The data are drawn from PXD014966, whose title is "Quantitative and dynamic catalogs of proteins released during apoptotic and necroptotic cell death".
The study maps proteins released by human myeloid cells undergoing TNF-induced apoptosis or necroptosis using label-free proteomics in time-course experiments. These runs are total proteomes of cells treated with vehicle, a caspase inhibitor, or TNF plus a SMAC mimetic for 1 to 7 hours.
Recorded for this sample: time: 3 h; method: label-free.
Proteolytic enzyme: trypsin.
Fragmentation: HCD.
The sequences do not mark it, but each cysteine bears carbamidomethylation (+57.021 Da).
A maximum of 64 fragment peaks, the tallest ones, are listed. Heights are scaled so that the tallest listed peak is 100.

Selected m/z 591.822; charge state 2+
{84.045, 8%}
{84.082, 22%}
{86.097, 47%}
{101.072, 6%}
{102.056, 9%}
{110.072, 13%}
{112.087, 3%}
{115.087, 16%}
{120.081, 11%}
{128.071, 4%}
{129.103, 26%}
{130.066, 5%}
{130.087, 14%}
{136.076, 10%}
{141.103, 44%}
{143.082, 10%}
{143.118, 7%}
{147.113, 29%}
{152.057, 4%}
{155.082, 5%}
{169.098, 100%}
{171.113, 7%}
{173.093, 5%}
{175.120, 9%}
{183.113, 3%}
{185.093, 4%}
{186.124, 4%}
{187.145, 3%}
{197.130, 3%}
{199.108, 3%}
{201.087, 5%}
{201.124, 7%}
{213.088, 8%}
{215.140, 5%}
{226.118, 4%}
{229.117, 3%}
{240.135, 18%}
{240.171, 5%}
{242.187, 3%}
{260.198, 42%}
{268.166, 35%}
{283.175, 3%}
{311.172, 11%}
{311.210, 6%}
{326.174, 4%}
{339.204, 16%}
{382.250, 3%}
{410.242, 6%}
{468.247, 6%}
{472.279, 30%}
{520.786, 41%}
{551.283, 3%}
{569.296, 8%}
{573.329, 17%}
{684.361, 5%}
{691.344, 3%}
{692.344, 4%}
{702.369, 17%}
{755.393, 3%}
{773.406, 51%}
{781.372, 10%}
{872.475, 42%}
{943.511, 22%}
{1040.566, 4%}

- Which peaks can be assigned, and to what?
  - 147.113: y1
- 260.198: y2
- 472.279: y4
- 573.329: y5
- 702.369: y6
- 773.406: y7
- 872.475: y8
- 943.511: y9
- 1040.566: y10
- 520.786: y10^2
- 143.082: b2
- 240.135: b3
- 311.172: b4
- 410.242: b5
- 129.103: y1-H2O
- 130.087: y1-NH3
- 242.187: y2-H2O
- 684.361: y6-H2O
- 755.393: y7-H2O
- 115.087: a2
- 283.175: a4
- 141.103: internal AP-CO
- 143.118: internal AV-CO
- 169.098: internal AP
- 171.113: internal AV
- 173.093: internal AE-CO
- 185.093: internal PD-CO
- 199.108: internal TP
- 201.087: internal AE
- 201.124: internal DI-CO
- 213.088: internal PD
- 229.117: internal DI
- 268.166: internal PAV
- 326.174: internal PDI
- 339.204: internal APAV
- 468.247: internal PAVAE
- 569.296: internal PAVAET
- 84.045: imm(E-H2O)
- 84.082: imm(K-NH3)
- 86.097: imm(L/I)
- 102.056: imm(E)

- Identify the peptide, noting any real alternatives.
  #1 AAPAVAETPDIK [0.99]

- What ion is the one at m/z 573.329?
  Identity of m/z 573.329: y5 - the last 5 residues (TPDIK), charge 1+.